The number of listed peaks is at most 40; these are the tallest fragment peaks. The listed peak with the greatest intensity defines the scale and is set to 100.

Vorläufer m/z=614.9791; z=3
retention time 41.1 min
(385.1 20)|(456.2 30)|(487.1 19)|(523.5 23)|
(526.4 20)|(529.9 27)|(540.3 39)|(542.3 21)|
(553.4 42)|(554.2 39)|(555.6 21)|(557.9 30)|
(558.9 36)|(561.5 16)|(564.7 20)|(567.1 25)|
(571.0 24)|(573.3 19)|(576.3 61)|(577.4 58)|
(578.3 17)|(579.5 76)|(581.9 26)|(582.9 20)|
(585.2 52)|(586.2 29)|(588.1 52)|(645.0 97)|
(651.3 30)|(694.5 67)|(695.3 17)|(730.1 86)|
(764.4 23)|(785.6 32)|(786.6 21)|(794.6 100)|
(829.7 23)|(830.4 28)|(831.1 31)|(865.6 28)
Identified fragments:
m/z 651.3: y5
m/z 764.4: y6
m/z 576.3: y9 2+
m/z 645.0: y10 2+
m/z 694.5: y11 2+
m/z 730.1: y12 2+
m/z 487.1: y12 3+
m/z 794.6: y13 2+
m/z 830.4: y14 2+
m/z 865.6: y15 2+
m/z 385.1: b4
m/z 456.2: b5
m/z 540.3: b10 2+
Rank 1: [+42.0106]-AAAEAVHHIHLQNFSR [99%]
Modifications: acetylation on the N-terminus | Molecular formula: C81H123N27O23 | Monoisotopic mass: 1841.9285 Da | Mass error: -7.1 ppm | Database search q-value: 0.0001 | From protein: Zinc finger and BTB domain-containing protein 45 (ZBTB45, Q96K62) | Protein positions: 2-17 | Species: Homo sapiens | Residues the ladder does not order: H8-H10, Q12-R16

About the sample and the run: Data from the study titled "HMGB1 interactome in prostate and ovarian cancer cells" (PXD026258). The material is from Homo sapiens. The sample: strain: PC-3; material: cancer cells; treatment: anti-THOC5 immunoprecipitation. Enzymatic digestion was performed using trypsin. Fragmentation by CID; spectra measured on LTQ Orbitrap Velos. The fragment scans are low resolution (about ±0.5 m/z).